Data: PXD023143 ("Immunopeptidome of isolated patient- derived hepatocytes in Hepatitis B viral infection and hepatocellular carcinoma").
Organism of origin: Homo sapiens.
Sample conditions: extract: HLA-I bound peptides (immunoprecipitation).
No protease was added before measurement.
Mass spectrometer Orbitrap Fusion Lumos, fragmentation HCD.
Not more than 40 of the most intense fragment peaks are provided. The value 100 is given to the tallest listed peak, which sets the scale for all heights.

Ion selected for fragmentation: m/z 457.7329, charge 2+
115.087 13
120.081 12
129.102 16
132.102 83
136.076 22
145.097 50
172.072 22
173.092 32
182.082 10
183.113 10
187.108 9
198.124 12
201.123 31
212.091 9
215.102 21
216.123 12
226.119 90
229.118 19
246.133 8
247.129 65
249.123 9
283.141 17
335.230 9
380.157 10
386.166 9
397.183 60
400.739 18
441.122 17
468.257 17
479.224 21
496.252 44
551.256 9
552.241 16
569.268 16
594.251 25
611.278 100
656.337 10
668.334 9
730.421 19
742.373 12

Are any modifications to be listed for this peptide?
No reportable modification.

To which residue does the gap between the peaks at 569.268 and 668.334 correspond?
The difference is 99.066, which corresponds to valine (V), residue mass 99.068.

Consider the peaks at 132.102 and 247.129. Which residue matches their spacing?
The separation is 115.027, consistent with aspartate (D) at residue mass 115.027.

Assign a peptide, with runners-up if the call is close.
1) TAPQGNVDL | 0.99

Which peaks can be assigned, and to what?
132.10: y1 | 145.10: a2 | 173.09: b2 | 229.12: y2-H2O | 247.13: y2 | 283.14: PQG internal | 386.17: GNVD internal | 397.18: PQGN internal | 496.25: PQGNV internal | 551.26: b6-H2O | 552.24: b6-NH3 | 569.27: b6 | 611.28: PQGNVD internal | 668.33: b7 | 742.37: y7

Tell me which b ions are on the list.
b2, b6 and b7.